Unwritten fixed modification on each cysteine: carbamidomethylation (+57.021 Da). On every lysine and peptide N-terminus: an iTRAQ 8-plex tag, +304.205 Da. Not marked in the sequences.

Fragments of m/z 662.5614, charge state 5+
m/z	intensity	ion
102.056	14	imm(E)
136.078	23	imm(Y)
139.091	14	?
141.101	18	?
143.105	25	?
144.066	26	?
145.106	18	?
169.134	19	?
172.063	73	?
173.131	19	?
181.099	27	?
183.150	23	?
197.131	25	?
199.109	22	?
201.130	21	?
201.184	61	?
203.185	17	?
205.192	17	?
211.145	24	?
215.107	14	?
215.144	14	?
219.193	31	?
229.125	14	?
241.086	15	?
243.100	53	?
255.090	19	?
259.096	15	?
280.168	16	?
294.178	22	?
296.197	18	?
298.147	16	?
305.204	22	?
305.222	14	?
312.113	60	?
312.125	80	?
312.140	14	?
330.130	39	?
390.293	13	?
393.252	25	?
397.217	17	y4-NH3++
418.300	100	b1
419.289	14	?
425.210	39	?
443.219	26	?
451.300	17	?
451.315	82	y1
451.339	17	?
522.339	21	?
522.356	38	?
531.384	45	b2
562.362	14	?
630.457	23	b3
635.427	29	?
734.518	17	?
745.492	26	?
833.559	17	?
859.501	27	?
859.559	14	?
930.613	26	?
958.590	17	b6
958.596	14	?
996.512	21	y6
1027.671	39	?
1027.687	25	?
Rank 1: LLVDNVEELLPIVYTPTVGEACQK - good
PTMs: only the fixed ones; Formula: C135[13C]14H246N34[15N]2O45S; Error: -14.9 ppm; Explained intensity: 20%; Bond coverage: 6 of 23; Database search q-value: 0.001; Order not fixed by the main ion series: D4-V6, E7-V18, G19-Q23

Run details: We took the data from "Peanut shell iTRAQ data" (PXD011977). The sample was prepared from Arachis hypogaea. Recorded for this sample: run type: fraction series; material: shell; extract: high-pH reversed-phase peptide fraction; itraq channels: mixed treatment conditions. Enzyme used for proteolysis: trypsin. Acquisition was done on TripleTOF 5600.